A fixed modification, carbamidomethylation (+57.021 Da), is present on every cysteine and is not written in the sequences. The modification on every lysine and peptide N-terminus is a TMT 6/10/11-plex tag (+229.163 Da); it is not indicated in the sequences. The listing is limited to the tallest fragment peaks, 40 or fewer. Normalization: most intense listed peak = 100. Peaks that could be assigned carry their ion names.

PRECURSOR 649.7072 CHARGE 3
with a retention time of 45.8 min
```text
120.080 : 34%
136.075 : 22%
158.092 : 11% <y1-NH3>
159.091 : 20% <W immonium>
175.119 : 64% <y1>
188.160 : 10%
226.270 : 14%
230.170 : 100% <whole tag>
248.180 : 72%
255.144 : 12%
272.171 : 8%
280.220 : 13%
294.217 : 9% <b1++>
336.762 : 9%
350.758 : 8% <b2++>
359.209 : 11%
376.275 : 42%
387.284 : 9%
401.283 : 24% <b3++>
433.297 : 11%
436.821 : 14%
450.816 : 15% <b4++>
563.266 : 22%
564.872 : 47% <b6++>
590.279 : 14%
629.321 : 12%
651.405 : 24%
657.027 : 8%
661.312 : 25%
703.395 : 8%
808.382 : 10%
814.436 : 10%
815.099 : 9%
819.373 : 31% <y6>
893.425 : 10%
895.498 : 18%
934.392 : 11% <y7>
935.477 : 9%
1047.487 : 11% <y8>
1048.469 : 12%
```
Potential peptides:
1. KLTVLDWQQSDR: 99%
Mods: only the fixed ones; Molecular formula: C81[13C]8H145N21[15N]2O25; Precursor error: +0.3 ppm; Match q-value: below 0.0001; Taxon: Homo sapiens

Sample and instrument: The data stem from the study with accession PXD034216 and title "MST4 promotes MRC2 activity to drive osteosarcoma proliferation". Material from Homo sapiens was analysed. Sample conditions: strain: SaOS-2; material: osteosarcoma cells; tmt mix: MST4 overexpression and empty vector control, three replicates each. Digestion protease: trypsin. Instrument: Orbitrap Fusion (fragmentation by HCD).